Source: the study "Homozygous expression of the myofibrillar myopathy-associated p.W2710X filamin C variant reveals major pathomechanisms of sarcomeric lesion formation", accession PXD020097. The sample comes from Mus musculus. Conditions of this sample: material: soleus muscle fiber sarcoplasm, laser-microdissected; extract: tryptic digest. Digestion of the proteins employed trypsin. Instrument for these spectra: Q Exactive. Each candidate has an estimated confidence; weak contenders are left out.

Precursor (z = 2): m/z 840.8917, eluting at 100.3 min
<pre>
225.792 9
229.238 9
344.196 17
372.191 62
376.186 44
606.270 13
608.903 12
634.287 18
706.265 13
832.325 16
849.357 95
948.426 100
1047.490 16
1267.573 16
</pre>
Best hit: (pyro)-QFIFDVVNEGGESEK
Est. probability: 0.90
Formula: C75H109N17O27
Precursor mass error: +0.6 ppm
Matched intensity: 87%
Bonds covered: 5 of 14
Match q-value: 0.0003
Source protein: Ryanodine receptor 1 (Ryr1, E9PZQ0)
Location: 4219-4233
Measured neutral mass: 1679.769 Da
What each peak is: a3 344.196; b3 372.191; IFD internal 376.186; y6 606.270; b5 634.287; y8-17 832.325; y8 849.357; y9 948.426; y10 1047.490